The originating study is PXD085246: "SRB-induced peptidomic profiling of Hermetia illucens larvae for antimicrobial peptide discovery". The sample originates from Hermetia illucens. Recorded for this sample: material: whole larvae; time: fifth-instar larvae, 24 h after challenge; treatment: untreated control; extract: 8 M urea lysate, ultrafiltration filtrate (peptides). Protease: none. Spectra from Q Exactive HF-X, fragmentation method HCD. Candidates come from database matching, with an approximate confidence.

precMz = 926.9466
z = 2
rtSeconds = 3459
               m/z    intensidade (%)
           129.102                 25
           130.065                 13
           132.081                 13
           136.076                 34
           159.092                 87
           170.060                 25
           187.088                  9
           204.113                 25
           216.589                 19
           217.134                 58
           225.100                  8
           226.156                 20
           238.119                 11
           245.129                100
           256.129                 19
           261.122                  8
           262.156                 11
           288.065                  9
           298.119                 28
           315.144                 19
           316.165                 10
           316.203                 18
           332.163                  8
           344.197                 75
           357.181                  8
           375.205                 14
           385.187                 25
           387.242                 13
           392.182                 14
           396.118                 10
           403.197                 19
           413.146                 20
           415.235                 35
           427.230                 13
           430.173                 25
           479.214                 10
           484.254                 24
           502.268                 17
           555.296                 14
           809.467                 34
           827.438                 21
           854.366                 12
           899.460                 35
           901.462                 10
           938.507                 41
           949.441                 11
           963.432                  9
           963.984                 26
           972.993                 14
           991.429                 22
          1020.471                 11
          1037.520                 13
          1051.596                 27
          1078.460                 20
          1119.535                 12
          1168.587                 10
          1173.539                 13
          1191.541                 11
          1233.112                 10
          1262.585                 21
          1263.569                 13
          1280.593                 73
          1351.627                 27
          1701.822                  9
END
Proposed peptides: {"SAPFVAPYASSYNAHSIA": "probable"}
Intensity explained: 33% | Neutral mass: 1851.879 Da
Peak assignments: 427.230 y4, 949.441 y9, 1020.471 y10 +A, 1280.593 y12 +PY, 1351.627 y13 +A, 256.129 b3 +SAP, 403.197 b4 +F, 502.268 b5 +V, 1262.585 y12-H2O, 1263.569 y12-NH3, 238.119 b3-H2O, 385.187 b4-H2O, 484.254 b5-H2O, 555.296 b6-H2O, 375.205 a4, 316.165 int. APF, 332.163 int. APY, 344.197 int. PFV, 415.235 int. APFV, 136.076 immonium Y